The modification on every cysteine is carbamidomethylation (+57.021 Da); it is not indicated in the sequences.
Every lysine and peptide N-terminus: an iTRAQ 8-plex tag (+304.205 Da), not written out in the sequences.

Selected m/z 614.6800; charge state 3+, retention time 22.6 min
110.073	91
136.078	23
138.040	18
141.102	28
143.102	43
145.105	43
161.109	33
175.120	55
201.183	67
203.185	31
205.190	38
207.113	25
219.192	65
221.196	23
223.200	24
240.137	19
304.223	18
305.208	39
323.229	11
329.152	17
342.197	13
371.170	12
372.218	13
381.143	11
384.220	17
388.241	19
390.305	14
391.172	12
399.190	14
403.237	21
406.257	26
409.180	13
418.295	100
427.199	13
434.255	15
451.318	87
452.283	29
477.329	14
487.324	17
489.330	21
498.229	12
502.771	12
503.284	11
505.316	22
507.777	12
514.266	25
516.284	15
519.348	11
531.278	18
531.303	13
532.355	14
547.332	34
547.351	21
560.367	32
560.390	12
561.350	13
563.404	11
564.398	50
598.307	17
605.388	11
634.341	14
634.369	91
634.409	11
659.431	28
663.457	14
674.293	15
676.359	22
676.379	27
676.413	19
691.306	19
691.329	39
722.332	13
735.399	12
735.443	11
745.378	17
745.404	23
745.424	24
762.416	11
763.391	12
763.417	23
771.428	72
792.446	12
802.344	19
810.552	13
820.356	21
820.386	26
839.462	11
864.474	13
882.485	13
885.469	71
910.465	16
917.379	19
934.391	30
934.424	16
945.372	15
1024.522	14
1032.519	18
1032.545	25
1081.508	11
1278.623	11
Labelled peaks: 451.318 -> y1 +K, 564.398 -> y2 +I, 810.552 -> y4 +FV, 406.257 -> b1 +T, 634.369 -> b3 +VE, 771.428 -> b4 +H, 885.469 -> b5 +N, 1032.545 -> b6 +F, 487.324 -> b2-H2O, 507.777 -> b6-H2O++, 477.329 -> a2, 110.073 -> imm. H
Proposed sequence: TVEHNFFVIK, probability 98%
PTMs: only the fixed ones
Formula: C73[13C]14H136N20[15N]2O21
Theoretical neutral mass: 1841.0661 Da
Matched intensity: 23%
Neutral mass: 1841.018 Da
Stretches of unproven order: V2-E3, F7-V8
Apparently also in the isolation window: LEESFNECQLDR (3+), giving 676.379 -> b3, 763.417 -> b4, 820.356 -> y6, 1024.522 -> b6

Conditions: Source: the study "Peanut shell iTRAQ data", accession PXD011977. The biological material was derived from Arachis hypogaea. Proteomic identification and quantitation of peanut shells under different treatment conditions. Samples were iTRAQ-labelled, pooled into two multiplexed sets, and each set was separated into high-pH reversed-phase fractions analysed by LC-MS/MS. Sample conditions: run type: fraction series; material: shell; extract: high-pH reversed-phase peptide fraction; itraq channels: mixed treatment conditions. Enzyme: trypsin. The instrument was TripleTOF 5600.